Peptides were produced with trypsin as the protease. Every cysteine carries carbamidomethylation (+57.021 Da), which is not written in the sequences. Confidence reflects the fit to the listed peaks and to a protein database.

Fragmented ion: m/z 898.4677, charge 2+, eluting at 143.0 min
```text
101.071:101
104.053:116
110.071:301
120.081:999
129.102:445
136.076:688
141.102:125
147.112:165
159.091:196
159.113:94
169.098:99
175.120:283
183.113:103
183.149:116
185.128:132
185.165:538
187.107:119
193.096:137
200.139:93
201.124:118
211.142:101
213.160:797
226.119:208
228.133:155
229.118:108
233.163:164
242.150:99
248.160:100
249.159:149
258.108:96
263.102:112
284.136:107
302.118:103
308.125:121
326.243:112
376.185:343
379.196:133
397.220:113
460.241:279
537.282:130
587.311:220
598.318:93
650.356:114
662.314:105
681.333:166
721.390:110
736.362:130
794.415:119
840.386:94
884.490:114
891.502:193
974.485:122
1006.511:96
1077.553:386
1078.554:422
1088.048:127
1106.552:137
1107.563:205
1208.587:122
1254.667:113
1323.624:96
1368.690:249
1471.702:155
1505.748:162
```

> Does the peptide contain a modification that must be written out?
No modification to report.

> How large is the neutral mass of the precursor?
In daltons, 1794.921, from (m/z − 1.00728) × 2.

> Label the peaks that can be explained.
y1+: 147.112
y6+: 681.333
y7+: 794.415
y9+: 1077.553
y10+: 1208.587
y11+: 1323.624
y11++: 662.314
b2+: 213.160
b3+: 326.243
y1-H2O+: 129.102
a2+: 185.165
int(IFD): 376.185
int(PWI): 397.220
immonium M: 104.053
immonium F: 120.081
immonium W: 159.091
y9+ iso1: 1078.554

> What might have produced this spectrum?
IVIFDMPWIMNAAFK (near certain, 99%)

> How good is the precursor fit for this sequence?
From the calculated m/z, 898.4673, an error of +0.4 ppm follows.

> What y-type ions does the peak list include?
y1, y6, y7, y9, y10 and y11.

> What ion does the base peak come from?
At m/z 120.081: immonium F, corresponding to the immonium ion of phenylalanine.